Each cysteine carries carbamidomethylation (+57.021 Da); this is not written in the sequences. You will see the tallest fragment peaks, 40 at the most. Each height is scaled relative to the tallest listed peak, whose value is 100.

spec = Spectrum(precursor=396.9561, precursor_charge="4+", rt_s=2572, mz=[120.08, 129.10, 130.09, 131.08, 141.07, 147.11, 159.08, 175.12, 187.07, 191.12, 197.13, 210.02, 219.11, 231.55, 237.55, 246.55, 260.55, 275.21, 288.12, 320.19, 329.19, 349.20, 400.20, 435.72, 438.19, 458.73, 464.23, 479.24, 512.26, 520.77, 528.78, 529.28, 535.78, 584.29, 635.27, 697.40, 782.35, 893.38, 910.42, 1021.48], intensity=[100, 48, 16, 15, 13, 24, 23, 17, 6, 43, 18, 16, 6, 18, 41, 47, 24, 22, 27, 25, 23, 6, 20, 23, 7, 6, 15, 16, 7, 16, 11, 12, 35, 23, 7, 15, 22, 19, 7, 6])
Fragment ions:
imm(F): 120.08
y1-H2O+: 129.10
y1-NH3+: 130.09
a2+: 131.08
b2-H2O+: 141.07
y1+: 147.11
b2+: 159.08
y2+: 275.21
b3+: 288.12
y8++: 528.78
y8++ iso1: 529.28
y9-NH3++: 584.29
Interpretation: TGEIQFSREFDKK, 90%
Modifications: none; Theoretical neutral mass: 1583.7944 Da; Error: +0.6 ppm; From protein: Desmoglein-4 (DSG4, Q86SJ6); Neutral mass: 1583.795 Da; Residues whose order the peaks leave open: T1-G2, I4-Q5, F6-D11

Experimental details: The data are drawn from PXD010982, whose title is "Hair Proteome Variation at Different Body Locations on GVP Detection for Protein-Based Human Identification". Source species: Homo sapiens. The protein sample was treated with trypsin for digestion. Recorded with HCD fragmentation (instrument: Q Exactive).